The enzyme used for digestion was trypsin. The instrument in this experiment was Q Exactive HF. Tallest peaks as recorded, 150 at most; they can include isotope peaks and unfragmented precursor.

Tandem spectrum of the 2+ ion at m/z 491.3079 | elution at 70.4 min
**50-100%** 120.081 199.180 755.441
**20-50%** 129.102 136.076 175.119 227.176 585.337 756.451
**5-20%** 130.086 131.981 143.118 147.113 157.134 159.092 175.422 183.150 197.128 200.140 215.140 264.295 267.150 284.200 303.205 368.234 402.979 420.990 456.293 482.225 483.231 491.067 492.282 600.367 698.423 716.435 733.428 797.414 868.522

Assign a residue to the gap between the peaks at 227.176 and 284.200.
They sit 57.024 apart, and that matches glycine (G) (residue mass 57.021).

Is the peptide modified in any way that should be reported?
Modifications to report: none.

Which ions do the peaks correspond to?
175.119,y1
456.293,y4
585.337,y5
698.423,y6
755.441,y7
868.522,y8
227.176,b2
284.200,b3
368.234,y3-NH3
199.180,a2
756.451,y7 isotope

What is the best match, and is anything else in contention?
LLGIEAPLR (0.99)